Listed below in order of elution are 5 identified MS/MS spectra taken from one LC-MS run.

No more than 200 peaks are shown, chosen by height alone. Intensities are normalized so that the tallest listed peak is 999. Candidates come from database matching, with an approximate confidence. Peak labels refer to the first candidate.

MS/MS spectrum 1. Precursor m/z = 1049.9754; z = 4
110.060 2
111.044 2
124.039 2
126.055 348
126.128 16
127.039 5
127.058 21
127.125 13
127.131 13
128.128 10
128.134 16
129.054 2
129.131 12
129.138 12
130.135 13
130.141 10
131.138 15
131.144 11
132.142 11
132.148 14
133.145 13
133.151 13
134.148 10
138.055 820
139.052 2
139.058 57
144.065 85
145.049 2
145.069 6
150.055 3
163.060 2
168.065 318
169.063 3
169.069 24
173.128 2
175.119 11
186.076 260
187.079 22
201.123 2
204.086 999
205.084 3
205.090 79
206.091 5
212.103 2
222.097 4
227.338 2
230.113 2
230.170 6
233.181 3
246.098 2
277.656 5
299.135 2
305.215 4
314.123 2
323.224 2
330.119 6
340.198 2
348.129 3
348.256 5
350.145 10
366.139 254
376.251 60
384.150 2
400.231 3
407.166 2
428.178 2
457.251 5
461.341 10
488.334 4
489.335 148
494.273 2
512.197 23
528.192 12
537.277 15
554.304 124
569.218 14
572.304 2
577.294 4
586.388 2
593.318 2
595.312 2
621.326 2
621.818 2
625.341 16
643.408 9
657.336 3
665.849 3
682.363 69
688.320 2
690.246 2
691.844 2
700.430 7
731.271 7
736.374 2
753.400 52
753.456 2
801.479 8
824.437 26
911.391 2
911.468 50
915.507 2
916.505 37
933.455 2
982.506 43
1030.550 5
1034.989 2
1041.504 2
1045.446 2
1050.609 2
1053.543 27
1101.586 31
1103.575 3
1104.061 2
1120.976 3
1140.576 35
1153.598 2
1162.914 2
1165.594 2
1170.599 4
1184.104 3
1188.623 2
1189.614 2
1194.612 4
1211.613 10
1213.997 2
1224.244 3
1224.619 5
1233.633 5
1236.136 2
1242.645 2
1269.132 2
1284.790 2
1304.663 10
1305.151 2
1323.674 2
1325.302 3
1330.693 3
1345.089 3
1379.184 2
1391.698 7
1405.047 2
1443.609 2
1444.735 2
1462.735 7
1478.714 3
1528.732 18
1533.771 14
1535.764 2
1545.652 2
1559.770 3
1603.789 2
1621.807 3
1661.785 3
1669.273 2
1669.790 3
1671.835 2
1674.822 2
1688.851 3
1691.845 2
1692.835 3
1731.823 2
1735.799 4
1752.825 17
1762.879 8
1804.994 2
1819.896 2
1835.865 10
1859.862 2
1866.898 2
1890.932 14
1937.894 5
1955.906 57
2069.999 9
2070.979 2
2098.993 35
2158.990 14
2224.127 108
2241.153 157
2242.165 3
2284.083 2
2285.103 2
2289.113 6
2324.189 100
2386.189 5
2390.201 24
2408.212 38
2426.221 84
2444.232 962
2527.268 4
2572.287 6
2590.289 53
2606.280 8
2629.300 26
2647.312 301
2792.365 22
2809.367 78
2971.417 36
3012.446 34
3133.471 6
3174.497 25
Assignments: 126.128 is reporter, 127.125 is reporter, 127.131 is reporter, 128.128 is reporter, 128.134 is reporter, 129.131 is reporter, 129.138 is reporter, 130.135 is reporter, 130.141 is reporter, 131.138 is reporter, 131.144 is reporter, 132.142 is reporter, 132.148 is reporter, 133.145 is reporter, 133.151 is reporter, 134.148 is reporter, 138.055 is ox HexNAc fragment, 139.058 is ox HexNAc fragment isotope, 144.065 is ox HexNAc fragment, 145.069 is ox HexNAc fragment isotope, 168.065 is ox HexNAc-2H2O, 169.069 is ox HexNAc-2H2O isotope, 175.119 is y1+, 186.076 is ox HexNAc-H2O, 187.079 is ox HexNAc-H2O isotope, 204.086 is ox HexNAc, 205.090 is ox HexNAc isotope, 206.091 is ox HexNAc 2nd isotope, 212.103 is PGG internal, 230.113 is ASA internal, 305.215 is whole tag, 366.139 is ox HexHexNAc, 376.251 is b1+, 428.178 is PGGTD internal, 489.335 is b2+, 512.197 is ox HexHexNAcFuc, 528.192 is ox Hex2HexNAc, 537.277 is y5-NH3+, 554.304 is y5+, 625.341 is y6+, 682.363 is y7+, 753.400 is y8+, 824.437 is y9+, 911.468 is y10+, 916.505 is b7+, 982.506 is y11+, 1053.543 is y12+, 1101.586 is b9+, 1140.576 is y13+, 1211.613 is y14+, 1752.825 is y20+, 2241.153 is Y0+, 2242.165 is Y0+ isotope, 2444.232 is Y1+, 2590.289 is Y1+Fuc+, 2647.312 is Y2+, 2809.367 is Y3+, 2971.417 is Y4+
Sequences that fit: {"[TMTpro]-ALPGGTDNASAASAAGAPGPQR with an N-glycan of about 1956 Da, composition not settled": "fairly high, 90%"}
Observed mass: 4195.872 Da

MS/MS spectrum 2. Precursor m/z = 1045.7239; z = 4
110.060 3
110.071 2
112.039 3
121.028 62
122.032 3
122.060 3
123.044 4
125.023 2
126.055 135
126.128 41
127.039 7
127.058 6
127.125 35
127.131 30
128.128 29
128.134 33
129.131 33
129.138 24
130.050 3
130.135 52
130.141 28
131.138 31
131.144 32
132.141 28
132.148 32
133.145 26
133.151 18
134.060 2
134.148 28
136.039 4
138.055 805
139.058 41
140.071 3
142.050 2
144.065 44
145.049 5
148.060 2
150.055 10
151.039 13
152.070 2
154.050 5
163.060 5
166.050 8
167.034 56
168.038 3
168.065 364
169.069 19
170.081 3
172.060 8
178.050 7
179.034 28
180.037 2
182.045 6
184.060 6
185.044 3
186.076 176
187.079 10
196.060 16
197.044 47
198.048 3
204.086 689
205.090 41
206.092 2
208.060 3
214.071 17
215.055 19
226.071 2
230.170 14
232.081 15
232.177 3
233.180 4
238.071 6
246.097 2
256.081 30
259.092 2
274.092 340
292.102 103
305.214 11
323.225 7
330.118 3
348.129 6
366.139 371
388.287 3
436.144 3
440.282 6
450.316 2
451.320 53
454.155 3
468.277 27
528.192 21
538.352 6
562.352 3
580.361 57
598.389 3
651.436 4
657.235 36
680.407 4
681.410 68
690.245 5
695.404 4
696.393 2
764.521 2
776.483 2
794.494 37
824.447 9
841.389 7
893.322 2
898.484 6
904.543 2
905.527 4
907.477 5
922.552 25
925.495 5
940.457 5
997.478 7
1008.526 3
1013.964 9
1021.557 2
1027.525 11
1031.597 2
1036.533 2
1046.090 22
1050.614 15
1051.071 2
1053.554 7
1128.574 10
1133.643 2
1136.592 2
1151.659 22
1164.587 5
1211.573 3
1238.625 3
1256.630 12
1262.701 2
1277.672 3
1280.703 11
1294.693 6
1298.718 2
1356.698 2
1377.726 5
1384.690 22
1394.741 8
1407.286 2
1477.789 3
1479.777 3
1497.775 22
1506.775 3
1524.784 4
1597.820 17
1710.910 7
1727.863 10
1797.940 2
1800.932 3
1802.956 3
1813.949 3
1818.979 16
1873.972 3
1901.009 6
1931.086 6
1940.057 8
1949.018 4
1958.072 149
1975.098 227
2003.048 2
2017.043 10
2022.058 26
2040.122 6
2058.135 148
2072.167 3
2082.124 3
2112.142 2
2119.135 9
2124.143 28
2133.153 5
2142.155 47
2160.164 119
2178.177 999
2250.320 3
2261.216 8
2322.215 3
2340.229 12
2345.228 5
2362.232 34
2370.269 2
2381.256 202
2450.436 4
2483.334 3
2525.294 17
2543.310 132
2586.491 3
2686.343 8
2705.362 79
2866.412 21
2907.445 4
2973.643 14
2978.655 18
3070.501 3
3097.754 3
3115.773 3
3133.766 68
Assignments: 126.128 is reporter, 127.125 is reporter, 127.131 is reporter, 128.128 is reporter, 128.134 is reporter, 129.131 is reporter, 129.138 is reporter, 130.135 is reporter, 130.141 is reporter, 131.138 is reporter, 131.144 is reporter, 132.141 is reporter, 132.148 is reporter, 133.145 is reporter, 133.151 is reporter, 134.148 is reporter, 138.055 is ox HexNAc fragment, 139.058 is ox HexNAc fragment isotope, 144.065 is ox HexNAc fragment, 168.065 is ox HexNAc-2H2O, 169.069 is ox HexNAc-2H2O isotope, 186.076 is ox HexNAc-H2O, 187.079 is ox HexNAc-H2O isotope, 204.086 is ox HexNAc, 205.090 is ox HexNAc isotope, 206.092 is ox HexNAc 2nd isotope, 274.092 is ox NeuAc-H2O, 292.102 is ox NeuAc, 305.214 is whole tag, 366.139 is ox HexHexNAc, 451.320 is y1+, 468.277 is b1+, 528.192 is ox Hex2HexNAc, 562.352 is y2-H2O+, 580.361 is y2+, 657.235 is ox HexHexNAcNeuAc, 681.410 is y3+, 776.483 is y4-H2O+, 794.494 is y4+, 922.552 is y5+, 1050.614 is y6+, 1151.659 is y7+, 1280.703 is y8+, 1975.098 is Y0+, 2178.177 is Y1+, 2381.256 is Y2+, 2543.310 is Y3+, 2705.362 is Y4+
Sequences that fit: {"[TMTpro]-YLN[Glycan:HexNAc4Hex5NeuAc2]ETQQLTEK[TMTpro]": "fairly high, 90%"}
Error: +0.5 ppm
Observed mass: 4178.866 Da

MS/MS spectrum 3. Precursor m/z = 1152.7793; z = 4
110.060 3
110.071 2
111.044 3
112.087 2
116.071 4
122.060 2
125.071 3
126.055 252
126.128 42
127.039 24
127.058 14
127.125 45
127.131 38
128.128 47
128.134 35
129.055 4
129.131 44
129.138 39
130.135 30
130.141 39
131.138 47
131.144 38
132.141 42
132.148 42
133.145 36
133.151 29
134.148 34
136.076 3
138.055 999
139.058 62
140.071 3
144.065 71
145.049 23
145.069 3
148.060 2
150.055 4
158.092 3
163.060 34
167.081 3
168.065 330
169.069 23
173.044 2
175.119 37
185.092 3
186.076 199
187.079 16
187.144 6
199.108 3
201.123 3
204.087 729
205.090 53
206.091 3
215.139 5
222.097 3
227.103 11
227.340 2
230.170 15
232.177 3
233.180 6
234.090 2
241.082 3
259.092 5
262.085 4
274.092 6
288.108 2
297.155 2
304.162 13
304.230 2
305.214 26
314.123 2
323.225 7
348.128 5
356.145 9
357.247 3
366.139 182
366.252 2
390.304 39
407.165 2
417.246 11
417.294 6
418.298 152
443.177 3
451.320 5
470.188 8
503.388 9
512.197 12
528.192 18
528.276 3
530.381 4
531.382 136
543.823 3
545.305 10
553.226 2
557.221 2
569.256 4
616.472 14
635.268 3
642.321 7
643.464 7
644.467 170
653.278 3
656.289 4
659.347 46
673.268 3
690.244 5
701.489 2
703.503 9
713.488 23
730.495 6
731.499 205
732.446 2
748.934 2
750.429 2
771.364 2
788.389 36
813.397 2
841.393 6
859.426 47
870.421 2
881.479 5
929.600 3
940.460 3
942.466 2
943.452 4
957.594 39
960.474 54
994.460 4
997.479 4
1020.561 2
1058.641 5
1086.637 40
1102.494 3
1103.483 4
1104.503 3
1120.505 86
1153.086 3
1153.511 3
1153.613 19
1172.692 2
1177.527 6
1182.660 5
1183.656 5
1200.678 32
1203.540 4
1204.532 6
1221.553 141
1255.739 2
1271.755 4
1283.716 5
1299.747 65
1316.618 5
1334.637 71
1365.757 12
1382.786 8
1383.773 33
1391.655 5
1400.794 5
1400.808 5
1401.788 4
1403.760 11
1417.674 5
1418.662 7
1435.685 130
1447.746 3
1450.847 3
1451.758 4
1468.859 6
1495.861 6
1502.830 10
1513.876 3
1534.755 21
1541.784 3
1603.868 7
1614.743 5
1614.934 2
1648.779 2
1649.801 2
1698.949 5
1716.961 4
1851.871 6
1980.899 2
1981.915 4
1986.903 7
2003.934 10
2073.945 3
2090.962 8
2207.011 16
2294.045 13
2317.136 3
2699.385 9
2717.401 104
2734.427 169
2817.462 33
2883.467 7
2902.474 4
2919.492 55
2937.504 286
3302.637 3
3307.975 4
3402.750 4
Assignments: 112.087 is imm R-NH3, 126.128 is reporter, 127.125 is reporter, 127.131 is reporter, 128.128 is reporter, 128.134 is reporter, 129.131 is reporter, 129.138 is reporter, 130.135 is reporter, 130.141 is reporter, 131.138 is reporter, 131.144 is reporter, 132.141 is reporter, 132.148 is reporter, 133.145 is reporter, 133.151 is reporter, 134.148 is reporter, 138.055 is ox HexNAc fragment, 139.058 is ox HexNAc fragment isotope, 144.065 is ox HexNAc fragment, 145.069 is ox HexNAc fragment isotope, 167.081 is SP-H2O internal, 168.065 is ox HexNAc-2H2O, 169.069 is ox HexNAc-2H2O isotope, 175.119 is y1+, 185.092 is SP internal, 186.076 is ox HexNAc-H2O, 187.079 is ox HexNAc-H2O isotope, 187.144 is TL-CO internal, 199.108 is PE-CO internal, 201.123 is IS internal, 204.087 is ox HexNAc, 205.090 is ox HexNAc isotope, 206.091 is ox HexNAc 2nd isotope, 215.139 is TL internal, 227.103 is PE internal, 234.090 is TC[Carbamidomethyl]-CO internal, 241.082 is EE-H2O internal, 259.092 is EE internal, 262.085 is TC[Carbamidomethyl] internal, 304.162 is y2+, 305.214 is whole tag, 356.145 is PEE internal, 366.139 is ox HexHexNAc, 390.304 is a1+, 417.246 is y3+, 418.298 is b1+, 443.177 is SPEE internal, 470.188 is PEEN internal, 512.197 is ox HexHexNAcFuc, 528.192 is ox Hex2HexNAc, 531.382 is b2+, 545.305 is y4+, 569.256 is PEENV internal, 616.472 is a3+, 644.467 is b3+, 659.347 is y5+, 703.503 is a4+, 713.488 is b4-H2O+, 731.499 is b4+, 788.389 is y6+, 859.426 is y7+, 929.600 is a6+, 957.594 is b6+, 960.474 is y8+, 1058.641 is a7+, 1086.637 is b7+, 1120.505 is y9+, 1172.692 is a8+, 1200.678 is b8+, 1221.553 is y10+, 1271.755 is a9+, 1299.747 is b9+, 1334.637 is y11+, 1383.773 is b10-NH3+, 1435.685 is y12+, 1534.755 is y13+, 2734.427 is Y0+, 2937.504 is Y1+
Sequences that fit: {"[TMTpro]-IIISPEENVTLTC[Carbamidomethyl]TAENQLER, glycosylated (about 1874 Da of glycan, composition uncertain)": "fairly high, 90%"}
Observed mass: 4607.088 Da

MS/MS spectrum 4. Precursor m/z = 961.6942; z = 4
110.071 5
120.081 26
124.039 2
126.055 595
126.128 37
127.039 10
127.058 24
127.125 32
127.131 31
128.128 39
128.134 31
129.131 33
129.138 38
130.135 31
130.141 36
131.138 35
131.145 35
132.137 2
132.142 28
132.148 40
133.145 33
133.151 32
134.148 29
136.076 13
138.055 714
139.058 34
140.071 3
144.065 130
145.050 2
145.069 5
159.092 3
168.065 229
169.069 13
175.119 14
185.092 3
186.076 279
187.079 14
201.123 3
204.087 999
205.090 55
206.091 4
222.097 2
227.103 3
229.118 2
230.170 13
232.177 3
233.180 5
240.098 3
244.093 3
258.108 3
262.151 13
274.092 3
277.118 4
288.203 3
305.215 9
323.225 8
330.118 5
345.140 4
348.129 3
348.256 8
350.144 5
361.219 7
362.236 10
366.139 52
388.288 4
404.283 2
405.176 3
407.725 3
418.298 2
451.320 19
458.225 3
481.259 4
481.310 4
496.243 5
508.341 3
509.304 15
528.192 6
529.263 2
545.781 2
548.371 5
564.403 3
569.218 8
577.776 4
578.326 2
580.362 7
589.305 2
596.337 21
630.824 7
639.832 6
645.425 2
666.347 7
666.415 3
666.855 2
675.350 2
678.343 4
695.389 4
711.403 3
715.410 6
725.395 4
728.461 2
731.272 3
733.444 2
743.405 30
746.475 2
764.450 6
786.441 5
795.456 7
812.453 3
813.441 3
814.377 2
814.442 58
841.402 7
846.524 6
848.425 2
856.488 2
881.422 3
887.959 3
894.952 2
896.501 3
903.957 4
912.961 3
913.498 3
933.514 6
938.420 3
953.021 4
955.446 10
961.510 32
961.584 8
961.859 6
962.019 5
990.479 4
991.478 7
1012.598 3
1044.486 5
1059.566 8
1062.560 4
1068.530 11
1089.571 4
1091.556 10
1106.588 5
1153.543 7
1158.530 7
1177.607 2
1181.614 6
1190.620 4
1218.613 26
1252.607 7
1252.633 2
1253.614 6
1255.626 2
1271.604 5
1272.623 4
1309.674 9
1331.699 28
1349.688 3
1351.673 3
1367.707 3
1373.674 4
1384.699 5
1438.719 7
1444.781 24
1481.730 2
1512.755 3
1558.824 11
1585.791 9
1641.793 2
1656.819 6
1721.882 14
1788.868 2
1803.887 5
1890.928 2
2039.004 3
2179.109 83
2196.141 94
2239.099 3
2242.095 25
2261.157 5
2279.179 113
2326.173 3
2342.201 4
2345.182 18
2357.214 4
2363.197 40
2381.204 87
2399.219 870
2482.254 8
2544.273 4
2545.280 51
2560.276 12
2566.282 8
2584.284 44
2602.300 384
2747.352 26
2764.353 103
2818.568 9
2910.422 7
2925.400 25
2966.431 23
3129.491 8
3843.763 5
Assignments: 120.081 is imm F, 126.128 is reporter, 127.125 is reporter, 127.131 is reporter, 128.128 is reporter, 128.134 is reporter, 129.131 is reporter, 129.138 is reporter, 130.135 is reporter, 130.141 is reporter, 131.138 is reporter, 131.145 is reporter, 132.137 is reporter, 132.142 is reporter, 132.148 is reporter, 133.145 is reporter, 133.151 is reporter, 134.148 is reporter, 136.076 is imm Y, 138.055 is ox HexNAc fragment, 139.058 is ox HexNAc fragment isotope, 144.065 is ox HexNAc fragment, 145.069 is ox HexNAc fragment isotope, 168.065 is ox HexNAc-2H2O, 169.069 is ox HexNAc-2H2O isotope, 175.119 is y1+, 186.076 is ox HexNAc-H2O, 187.079 is ox HexNAc-H2O isotope, 204.087 is ox HexNAc, 205.090 is ox HexNAc isotope, 206.091 is ox HexNAc 2nd isotope, 240.098 is EQ-H2O internal, 258.108 is EQ internal, 262.151 is y2+, 277.118 is FE internal, 305.215 is whole tag, 366.139 is ox HexHexNAc, 405.176 is FEQ internal, 509.304 is b2+, 596.337 is b3+, 715.410 is a4+, 743.405 is b4+, 814.442 is b5+, 1190.620 is a8+, 1218.613 is b8+, 1331.699 is b9+, 1444.781 is b10+, 1558.824 is b11+, 1721.882 is b12+, 2196.141 is Y0+, 2399.219 is Y1+, 2545.280 is Y1+Fuc+, 2602.300 is Y2+, 2764.353 is Y3+, 3843.763 is prec+
Sequences that fit: {"[TMTpro]-GFSFAFEQLLNYN[Glycan:HexNAc5Hex3Fuc1]VSR": "fairly high, 90%"}
Error: +0.2 ppm
Observed mass: 3842.748 Da

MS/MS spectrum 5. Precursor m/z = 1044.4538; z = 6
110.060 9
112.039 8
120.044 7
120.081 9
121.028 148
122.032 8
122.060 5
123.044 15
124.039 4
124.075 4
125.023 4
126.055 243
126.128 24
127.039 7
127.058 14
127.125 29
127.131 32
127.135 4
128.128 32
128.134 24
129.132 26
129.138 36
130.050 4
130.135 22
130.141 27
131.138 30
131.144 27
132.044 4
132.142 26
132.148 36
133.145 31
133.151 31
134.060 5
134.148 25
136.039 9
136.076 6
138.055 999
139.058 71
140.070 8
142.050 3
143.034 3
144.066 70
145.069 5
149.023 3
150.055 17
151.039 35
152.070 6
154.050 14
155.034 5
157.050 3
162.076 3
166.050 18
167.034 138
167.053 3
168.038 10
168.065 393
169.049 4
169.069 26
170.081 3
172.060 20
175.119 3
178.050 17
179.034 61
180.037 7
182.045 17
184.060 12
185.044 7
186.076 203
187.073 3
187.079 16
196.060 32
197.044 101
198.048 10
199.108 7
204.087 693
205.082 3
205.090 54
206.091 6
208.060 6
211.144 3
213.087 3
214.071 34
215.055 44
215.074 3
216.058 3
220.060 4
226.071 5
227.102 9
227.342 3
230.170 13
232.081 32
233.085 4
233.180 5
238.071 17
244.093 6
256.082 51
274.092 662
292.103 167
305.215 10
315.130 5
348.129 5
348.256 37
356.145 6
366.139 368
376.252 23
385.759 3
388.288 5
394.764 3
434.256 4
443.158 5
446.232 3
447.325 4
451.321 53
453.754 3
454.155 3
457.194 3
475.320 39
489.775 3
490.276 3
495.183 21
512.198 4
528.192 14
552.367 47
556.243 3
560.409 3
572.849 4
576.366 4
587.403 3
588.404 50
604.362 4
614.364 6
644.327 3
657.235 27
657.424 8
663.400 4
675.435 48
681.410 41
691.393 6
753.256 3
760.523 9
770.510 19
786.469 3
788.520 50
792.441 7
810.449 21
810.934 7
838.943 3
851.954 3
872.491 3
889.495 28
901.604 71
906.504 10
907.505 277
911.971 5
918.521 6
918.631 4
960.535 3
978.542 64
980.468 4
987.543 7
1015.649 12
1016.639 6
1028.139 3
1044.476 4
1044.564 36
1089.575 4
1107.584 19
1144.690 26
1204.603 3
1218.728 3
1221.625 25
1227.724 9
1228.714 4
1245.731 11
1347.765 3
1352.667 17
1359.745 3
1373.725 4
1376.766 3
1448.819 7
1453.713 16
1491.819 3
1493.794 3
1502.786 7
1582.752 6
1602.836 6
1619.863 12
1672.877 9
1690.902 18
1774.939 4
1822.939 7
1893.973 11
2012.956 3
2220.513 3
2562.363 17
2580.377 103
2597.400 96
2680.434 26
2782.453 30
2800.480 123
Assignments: 126.128 is reporter, 127.125 is reporter, 127.131 is reporter, 127.135 is reporter, 128.128 is reporter, 128.134 is reporter, 129.132 is reporter, 129.138 is reporter, 130.135 is reporter, 130.141 is reporter, 131.138 is reporter, 131.144 is reporter, 132.142 is reporter, 132.148 is reporter, 133.145 is reporter, 133.151 is reporter, 134.148 is reporter, 138.055 is ox HexNAc fragment, 139.058 is ox HexNAc fragment isotope, 144.066 is ox HexNAc fragment, 145.069 is ox HexNAc fragment isotope, 168.065 is ox HexNAc-2H2O, 169.069 is ox HexNAc-2H2O isotope, 186.076 is ox HexNAc-H2O, 187.079 is ox HexNAc-H2O isotope, 199.108 is PE-CO internal, 204.087 is ox HexNAc, 205.090 is ox HexNAc isotope, 206.091 is ox HexNAc 2nd isotope, 227.102 is PE internal, 244.093 is NE internal, 274.092 is ox NeuAc-H2O, 292.103 is ox NeuAc, 305.215 is whole tag, 315.130 is NEA internal, 348.256 is a1+, 356.145 is PEE internal, 366.139 is ox HexHexNAc, 376.252 is b1+, 451.321 is y1+, 457.194 is PEET internal, 475.320 is b2+, 528.192 is ox Hex2HexNAc, 552.367 is y2+, 588.404 is b3+, 657.235 is ox HexHexNAcNeuAc, 663.400 is y3-H2O+, 675.435 is b4+, 681.410 is y3+, 760.523 is a5+, 770.510 is b5-H2O+, 788.520 is b5+, 792.441 is y4-H2O+, 810.449 is y4+, 889.495 is y5-H2O+, 901.604 is b6+, 907.505 is y5+, 978.542 is y6+, 1015.649 is b7+, 1107.584 is y7+, 1144.690 is b8+, 1221.625 is y8+, 1245.731 is b9+, 1352.667 is y9+, 1453.713 is y10+, 1619.863 is b12+, 1690.902 is b13+, 2597.400 is Y0+, 2800.480 is Y1+
Sequences that fit: {"[TMTpro]-AVISLLNETMNEAPEETK[TMTpro] plus an N-glycan near 3664 Da; its composition is open": "fairly high, 90%"}
Observed mass: 6260.679 Da

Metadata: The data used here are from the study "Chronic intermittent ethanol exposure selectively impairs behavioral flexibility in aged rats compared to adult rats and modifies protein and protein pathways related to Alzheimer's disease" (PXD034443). Species sampled: Rattus norvegicus. Conditions of this sample: material: hippocampus; time: young adult (8 weeks old at start); tmt mix: ethanol gavage and water gavage rats; fraction: 17. enzyme=trypsin. Source instrument: Q Exactive HF.